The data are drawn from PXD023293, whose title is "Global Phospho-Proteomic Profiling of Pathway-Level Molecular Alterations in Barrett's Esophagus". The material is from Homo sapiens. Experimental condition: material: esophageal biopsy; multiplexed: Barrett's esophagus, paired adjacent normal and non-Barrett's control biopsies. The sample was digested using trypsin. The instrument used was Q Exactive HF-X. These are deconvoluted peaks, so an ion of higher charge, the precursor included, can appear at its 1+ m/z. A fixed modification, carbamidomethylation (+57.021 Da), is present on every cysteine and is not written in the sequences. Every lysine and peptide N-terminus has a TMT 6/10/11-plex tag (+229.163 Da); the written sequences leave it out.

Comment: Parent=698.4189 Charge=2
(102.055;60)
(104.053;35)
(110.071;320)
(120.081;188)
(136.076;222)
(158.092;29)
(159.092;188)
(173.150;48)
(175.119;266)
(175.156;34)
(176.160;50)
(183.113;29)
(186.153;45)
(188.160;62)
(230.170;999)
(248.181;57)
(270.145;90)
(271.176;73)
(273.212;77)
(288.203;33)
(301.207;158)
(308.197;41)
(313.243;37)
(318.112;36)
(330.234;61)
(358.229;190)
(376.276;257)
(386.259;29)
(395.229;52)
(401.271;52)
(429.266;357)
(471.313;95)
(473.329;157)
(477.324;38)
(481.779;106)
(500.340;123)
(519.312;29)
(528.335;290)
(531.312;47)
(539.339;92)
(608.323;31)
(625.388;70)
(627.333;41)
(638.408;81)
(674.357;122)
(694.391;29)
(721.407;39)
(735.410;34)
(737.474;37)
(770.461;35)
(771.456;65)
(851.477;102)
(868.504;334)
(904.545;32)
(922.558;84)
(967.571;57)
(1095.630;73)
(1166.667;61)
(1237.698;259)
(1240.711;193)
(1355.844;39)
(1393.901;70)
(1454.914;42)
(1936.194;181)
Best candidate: AQVPPLSWIR
Estimated probability: 0.99
Other possibilities: none close
PTMs: only the fixed ones; Chemical formula: C63[13C]4H107N16[15N]O15; Theoretical neutral mass: 1394.8237 Da; Matched intensity: 49%; Backbone bonds with an ion: 7 of 9; From protein: Bcl-2/adenovirus E1B 19 kDa-interacting protein 2-like protein (BNIPL, Q7Z465); Position in protein: 266-275; Organism: Homo sapiens; Measured neutral mass: 1394.823 Da
Interpreted peaks:
y1	175.119
y2	288.203
y6	771.456
y7	868.504
y8	967.571
y9	1095.630
b1	301.207
b2	429.266
b3	528.335
b4	625.388
b7	922.558
y1-NH3	158.092
y2-NH3	271.176
y7-NH3	851.477
b7-H2O	904.545
a1	273.212
a2	401.271
a3	500.340
internal-PPL	308.197
internal-PPLS	395.229
internal-PPLSWI	694.391
immonium W	159.092
cleaved tag	230.170